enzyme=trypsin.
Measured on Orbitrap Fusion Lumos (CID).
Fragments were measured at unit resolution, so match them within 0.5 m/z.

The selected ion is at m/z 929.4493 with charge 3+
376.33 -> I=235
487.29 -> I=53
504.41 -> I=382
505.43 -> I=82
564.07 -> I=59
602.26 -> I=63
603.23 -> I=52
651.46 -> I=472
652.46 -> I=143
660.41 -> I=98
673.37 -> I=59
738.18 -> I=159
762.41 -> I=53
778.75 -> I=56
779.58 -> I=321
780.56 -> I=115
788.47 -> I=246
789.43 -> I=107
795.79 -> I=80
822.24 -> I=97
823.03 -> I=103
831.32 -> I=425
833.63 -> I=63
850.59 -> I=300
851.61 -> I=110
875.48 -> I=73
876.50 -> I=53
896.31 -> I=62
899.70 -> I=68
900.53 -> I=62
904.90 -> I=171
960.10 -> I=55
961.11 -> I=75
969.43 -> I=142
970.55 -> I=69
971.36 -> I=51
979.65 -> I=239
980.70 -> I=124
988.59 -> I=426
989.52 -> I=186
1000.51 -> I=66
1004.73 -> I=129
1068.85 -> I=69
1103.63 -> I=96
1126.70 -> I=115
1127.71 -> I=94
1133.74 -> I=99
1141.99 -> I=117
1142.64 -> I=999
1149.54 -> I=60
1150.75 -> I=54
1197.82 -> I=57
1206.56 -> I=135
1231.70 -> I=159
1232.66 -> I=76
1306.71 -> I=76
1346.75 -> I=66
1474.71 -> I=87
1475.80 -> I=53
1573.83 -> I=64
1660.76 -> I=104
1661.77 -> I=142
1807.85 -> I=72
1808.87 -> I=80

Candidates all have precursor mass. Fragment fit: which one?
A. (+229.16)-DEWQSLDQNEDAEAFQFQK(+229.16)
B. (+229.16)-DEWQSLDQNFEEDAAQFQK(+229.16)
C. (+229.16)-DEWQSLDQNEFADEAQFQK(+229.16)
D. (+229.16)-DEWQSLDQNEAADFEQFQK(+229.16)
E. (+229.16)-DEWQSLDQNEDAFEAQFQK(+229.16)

Chosen: E ((+229.16)-DEWQSLDQNEDAFEAQFQK(+229.16)).

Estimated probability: 99%
Annotated peaks: 651.46 -> y3, 988.59 -> b6, 831.32 -> b12^2+, 504.41 -> y2, 779.58 -> y4, 850.59 -> y5, 788.47 -> b4, 979.65 -> y6, 376.33 -> y1, 989.52 -> b6 isotope, 904.90 -> b13^2+, 738.18 -> b10^2+, 1231.70 -> b8, 652.46 -> y3 isotope, 1004.73 -> b15^2+, 980.70 -> y6 isotope, 1141.99 -> b17^2+, 1126.70 -> y7, 780.56 -> y4 isotope, 851.61 -> y5 isotope, 789.43 -> b4 isotope, 1660.76 -> b12, 660.41 -> b3, 822.24 -> b12-H2O^2+, 1103.63 -> b7, 1127.71 -> y7 isotope, 1474.71 -> b10, 505.43 -> y2 isotope, 795.79 -> b11^2+, 1808.87 -> b13 isotope, 1232.66 -> b8 isotope, 875.48 -> b5, 1807.85 -> b13, 1068.85 -> b16^2+, 673.37 -> b9^2+, 564.07 -> y7^2+, 1197.82 -> y8, 778.75 -> y11^2+, 960.10 -> b14-H2O^2+, 1475.80 -> b10 isotope, 876.50 -> b5 isotope